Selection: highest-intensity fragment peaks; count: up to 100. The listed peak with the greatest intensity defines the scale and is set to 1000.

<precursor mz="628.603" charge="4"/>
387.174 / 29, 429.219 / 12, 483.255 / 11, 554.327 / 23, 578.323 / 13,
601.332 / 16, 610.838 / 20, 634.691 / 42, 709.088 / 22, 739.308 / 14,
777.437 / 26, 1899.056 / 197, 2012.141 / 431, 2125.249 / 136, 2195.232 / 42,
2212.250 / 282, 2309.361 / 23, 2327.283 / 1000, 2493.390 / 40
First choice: ALDSIIPPQRPTDRPLRLPLQD
How sure: 85%
PTMs: none
Formula: C111H187N33O33
Explained intensity: 90%
Source protein: Elongation factor 1-alpha (eef-1A.1, P53013)
Residues: 231-252
Cleavage: one end was not made by the enzyme
Order not shown by the fragments: A1-L2, P8-D13, R14-D22
Annotation:
  554.327 y(9)^2
  601.332 y(15)^3
  1899.056 y(16)
  2012.141 y(17)
  2125.249 y(18)
  709.088 y(18)^3
  2212.250 y(19)
  2327.283 y(20)
  2195.232 y(19)-NH3

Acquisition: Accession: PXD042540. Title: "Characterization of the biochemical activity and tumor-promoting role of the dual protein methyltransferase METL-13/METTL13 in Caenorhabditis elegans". The biological source of the sample is Caenorhabditis elegans. Digestion protease: Glu-C.